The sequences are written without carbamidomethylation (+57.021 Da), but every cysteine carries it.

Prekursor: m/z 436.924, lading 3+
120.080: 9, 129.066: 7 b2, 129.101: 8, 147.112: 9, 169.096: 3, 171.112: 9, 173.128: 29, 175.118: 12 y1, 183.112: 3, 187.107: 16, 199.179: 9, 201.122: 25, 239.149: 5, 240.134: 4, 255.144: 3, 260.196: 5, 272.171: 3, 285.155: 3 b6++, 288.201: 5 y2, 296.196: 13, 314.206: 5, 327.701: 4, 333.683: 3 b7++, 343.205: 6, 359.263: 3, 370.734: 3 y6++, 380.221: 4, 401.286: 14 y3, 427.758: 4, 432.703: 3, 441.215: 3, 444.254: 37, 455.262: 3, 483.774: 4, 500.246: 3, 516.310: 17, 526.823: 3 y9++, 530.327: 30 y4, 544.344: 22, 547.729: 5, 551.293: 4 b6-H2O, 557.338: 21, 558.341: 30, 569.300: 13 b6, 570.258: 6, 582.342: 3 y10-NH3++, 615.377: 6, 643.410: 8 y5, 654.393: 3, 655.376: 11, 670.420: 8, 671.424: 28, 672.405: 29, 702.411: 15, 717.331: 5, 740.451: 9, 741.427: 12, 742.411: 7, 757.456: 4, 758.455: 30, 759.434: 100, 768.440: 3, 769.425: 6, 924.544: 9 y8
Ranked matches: {"GAQKPSPLELIR": "firm, 99%"}
PTMs: none | Calculated monoisotopic mass: 1307.7561 Da | Share of listed intensity explained: 16% | Protein match: Putative monooxygenase p33MONOX (KIAA1191, Q96A73) | Protein's organism: Homo sapiens | Neutral mass: 1307.750 Da
Probably co-isolated: LSLITAPR (2+, m/z 435.77): 201.122 = b2 | 272.171 = y2 | 314.206 = b3 | 343.205 = y3 | 444.254 = y4 | 557.338 = y5 | 670.420 = y6 | 757.456 = y7

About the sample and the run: The sample originates from Homo sapiens. The sample: material: colon biopsy tissue; clinical group: severe ulcerative colitis; treatment: none (no infliximab history). enzyme=trypsin. How were the spectra acquired? On Orbitrap Exploris 480, using HCD.